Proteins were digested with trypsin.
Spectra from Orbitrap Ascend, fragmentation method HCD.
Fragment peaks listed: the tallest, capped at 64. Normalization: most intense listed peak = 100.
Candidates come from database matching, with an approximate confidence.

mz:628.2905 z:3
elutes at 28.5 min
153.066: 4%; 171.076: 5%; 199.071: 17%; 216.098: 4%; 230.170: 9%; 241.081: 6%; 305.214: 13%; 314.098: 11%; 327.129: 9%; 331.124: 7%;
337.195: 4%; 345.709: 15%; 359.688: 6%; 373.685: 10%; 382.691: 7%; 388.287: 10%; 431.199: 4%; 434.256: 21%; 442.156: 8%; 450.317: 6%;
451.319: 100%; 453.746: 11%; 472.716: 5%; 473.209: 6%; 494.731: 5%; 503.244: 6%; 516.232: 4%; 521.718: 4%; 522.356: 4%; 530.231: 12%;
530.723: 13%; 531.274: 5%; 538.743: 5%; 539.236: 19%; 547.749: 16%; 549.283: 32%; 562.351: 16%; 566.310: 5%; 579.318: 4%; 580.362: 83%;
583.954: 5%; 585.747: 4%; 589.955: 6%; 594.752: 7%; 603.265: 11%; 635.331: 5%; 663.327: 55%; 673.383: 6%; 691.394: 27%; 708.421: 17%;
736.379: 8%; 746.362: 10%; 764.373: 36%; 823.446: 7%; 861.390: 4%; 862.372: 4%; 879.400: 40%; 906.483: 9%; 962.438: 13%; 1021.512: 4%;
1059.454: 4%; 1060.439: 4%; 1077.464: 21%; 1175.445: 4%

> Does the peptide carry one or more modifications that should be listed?
Yes, as follows: a TMTpro tag on the N-terminus, phosphorylation on T6 and a TMTpro tag on K10.

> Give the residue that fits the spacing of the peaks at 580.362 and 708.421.
The gap is 128.059, which matches glutamine (Q), residue mass 128.059.

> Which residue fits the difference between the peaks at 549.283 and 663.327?
For a gap of 114.044, the match is asparagine (N), with residue mass 114.043.

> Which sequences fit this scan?
[TMTpro]-EDNTDT[Phospho]DQEK[TMTpro] (confident)

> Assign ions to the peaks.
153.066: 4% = none; 171.076: 5% = none; 199.071: 17% = none; 216.098: 4% = internal NT; 230.170: 9% = none; 241.081: 6% = none; 305.214: 13% = cleaved tag; 314.098: 11% = none; 327.129: 9% = none; 331.124: 7% = internal DNT;
337.195: 4% = none; 345.709: 15% = y3-H2O 2+; 359.688: 6% = none; 373.685: 10% = none; 382.691: 7% = none; 388.287: 10% = none; 431.199: 4% = none; 434.256: 21% = b1; 442.156: 8% = none; 450.317: 6% = none;
451.319: 100% = y1; 453.746: 11% = y5-H3PO4 2+; 472.716: 5% = none; 473.209: 6% = none; 494.731: 5% = none; 503.244: 6% = none; 516.232: 4% = none; 521.718: 4% = none; 522.356: 4% = none; 530.231: 12% = none;
530.723: 13% = none; 531.274: 5% = b2-H2O; 538.743: 5% = none; 539.236: 19% = none; 547.749: 16% = none; 549.283: 32% = b2; 562.351: 16% = y2-H2O; 566.310: 5% = none; 579.318: 4% = none; 580.362: 83% = y2;
583.954: 5% = none; 585.747: 4% = none; 589.955: 6% = none; 594.752: 7% = none; 603.265: 11% = none; 635.331: 5% = a3; 663.327: 55% = b3; 673.383: 6% = none; 691.394: 27% = y3-NH3; 708.421: 17% = y3;
736.379: 8% = a4; 746.362: 10% = b4-H2O; 764.373: 36% = b4; 823.446: 7% = y4; 861.390: 4% = b5-H2O; 862.372: 4% = b5-NH3; 879.400: 40% = b5; 906.483: 9% = y5-H3PO4; 962.438: 13% = b6-H3PO4; 1021.512: 4% = y6-H3PO4;
1059.454: 4% = none; 1060.439: 4% = none; 1077.464: 21% = b7-H3PO4; 1175.445: 4% = b7

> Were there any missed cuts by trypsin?
The peptide contains none.

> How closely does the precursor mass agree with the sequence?
The mass error is +0.3 ppm, as the calculated m/z is 628.2903.